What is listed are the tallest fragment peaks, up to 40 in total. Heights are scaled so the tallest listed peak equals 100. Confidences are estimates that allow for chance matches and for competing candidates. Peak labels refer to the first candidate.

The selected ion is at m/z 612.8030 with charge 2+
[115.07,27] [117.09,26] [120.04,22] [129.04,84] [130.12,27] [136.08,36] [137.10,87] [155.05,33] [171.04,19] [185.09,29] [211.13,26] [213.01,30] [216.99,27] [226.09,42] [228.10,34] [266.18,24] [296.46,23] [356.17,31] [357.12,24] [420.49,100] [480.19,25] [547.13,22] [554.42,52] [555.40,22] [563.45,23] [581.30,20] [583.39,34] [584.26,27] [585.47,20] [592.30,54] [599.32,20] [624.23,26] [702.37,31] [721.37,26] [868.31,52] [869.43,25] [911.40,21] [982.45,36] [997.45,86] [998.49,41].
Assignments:
y1	185.09
y3	356.17
y5	592.30
y6	721.37
y7	868.31
y8	997.45
y9++	563.45
b2	228.10
b3	357.12
b7	869.43
b2-NH3	211.13
Imm-F	120.04
y8 iso1	998.49
Call: VQEFEHVNGR(+10) (99%)
PTMs: a heavy SILAC label on R10
Formula: C46[13C]6H79N13[15N]4O17
Intensity explained: 33%
Bonds covered: 7 of 9
Source protein: Chromodomain-helicase-DNA-binding protein 4 (CHD4, Q14839)
Neutral mass: 1223.591 Da
Order not shown by the fragments: H6-V7, N8-G9

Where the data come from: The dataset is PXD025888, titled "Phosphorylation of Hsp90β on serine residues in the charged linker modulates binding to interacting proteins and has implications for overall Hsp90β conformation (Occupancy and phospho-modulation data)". The sample was sourced from Homo sapiens. The spectra were recorded on Orbitrap Fusion. Fragment masses are of low resolution, good to about 0.5 m/z.